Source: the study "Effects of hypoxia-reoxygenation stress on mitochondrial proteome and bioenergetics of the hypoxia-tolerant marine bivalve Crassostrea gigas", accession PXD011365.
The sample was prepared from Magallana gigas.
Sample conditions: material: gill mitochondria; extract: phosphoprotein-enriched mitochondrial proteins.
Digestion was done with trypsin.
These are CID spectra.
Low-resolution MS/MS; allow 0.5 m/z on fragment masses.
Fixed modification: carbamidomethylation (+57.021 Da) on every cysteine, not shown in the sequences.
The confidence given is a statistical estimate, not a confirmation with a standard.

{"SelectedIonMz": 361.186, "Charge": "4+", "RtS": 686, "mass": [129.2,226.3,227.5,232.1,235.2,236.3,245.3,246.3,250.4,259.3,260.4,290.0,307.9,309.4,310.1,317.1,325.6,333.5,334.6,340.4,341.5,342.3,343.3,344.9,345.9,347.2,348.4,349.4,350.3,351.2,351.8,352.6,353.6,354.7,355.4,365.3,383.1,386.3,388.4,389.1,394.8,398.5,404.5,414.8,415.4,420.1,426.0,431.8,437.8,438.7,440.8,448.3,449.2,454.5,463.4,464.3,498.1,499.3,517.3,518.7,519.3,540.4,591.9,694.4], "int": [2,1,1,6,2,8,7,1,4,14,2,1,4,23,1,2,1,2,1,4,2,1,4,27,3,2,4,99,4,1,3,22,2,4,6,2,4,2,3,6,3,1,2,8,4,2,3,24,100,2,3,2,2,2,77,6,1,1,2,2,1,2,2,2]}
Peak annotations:
* 414.8 = y(7)++
* 463.4 = y(8)++
* 309.4 = y(8)+++
* 352.6 = y(9)+++
* 437.8 = y(11)+++
* 388.4 = b(3)
* 517.3 = b(4)
* 259.3 = b(4)++
Candidates:
1. MKQEPVRPEDGR, confident
Theoretical neutral mass: 1440.7143 Da
Intensity explained: 46%
Bonds covered: 4 of 11
From protein: Ras-like GTP-binding protein Rho1 (CGI_10012684, K1QVS0)
Protein positions: 262-273
Organism: Magallana gigas
Neutral mass: 1440.715 Da